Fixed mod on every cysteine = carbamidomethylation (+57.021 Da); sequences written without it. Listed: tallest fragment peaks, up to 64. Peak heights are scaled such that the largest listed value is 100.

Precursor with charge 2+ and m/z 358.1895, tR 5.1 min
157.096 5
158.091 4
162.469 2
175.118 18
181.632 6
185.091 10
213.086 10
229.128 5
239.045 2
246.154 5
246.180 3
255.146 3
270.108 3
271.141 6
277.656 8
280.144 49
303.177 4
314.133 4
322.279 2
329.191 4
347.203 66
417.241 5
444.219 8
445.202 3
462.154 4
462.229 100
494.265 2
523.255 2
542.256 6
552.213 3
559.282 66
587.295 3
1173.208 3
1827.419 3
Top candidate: GVPDTAR, 99%
Chemical formula: C29H50N10O11
Intensity explained: 87%
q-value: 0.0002
Order not shown by the fragments: G1-V2
Peak assignments: 157.10 is b2; 158.09 is y1-NH3; 175.12 is y1; 185.09 is PD-CO internal; 213.09 is PD internal; 229.13 is y2-NH3; 246.15 is y2; 271.14 is y5-H2O++; 280.14 is y5++; 314.13 is PDT internal; 329.19 is y3-H2O; 347.20 is y3; 444.22 is y4-H2O; 445.20 is y4-NH3; 462.23 is y4; 523.26 is b6-H2O; 542.26 is y5-NH3; 559.28 is y5

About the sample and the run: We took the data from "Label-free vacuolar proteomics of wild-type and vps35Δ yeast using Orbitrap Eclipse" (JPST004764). Biological source: Saccharomyces cerevisiae. Vacuole isolation from stationary-phase cells; digestion with the Preomics iST kit; label-free DDA on an Orbitrap Eclipse with FAIMS (-45/-65 V); Proteome Discoverer search against UniProt yeast, 1% FDR. Sample conditions: strain: BY4741; material: isolated vacuoles; genotype: vps35 deletion; time: stationary phase. The digestion used trypsin. Peptides were fragmented with HCD and the spectra were recorded on Orbitrap Eclipse.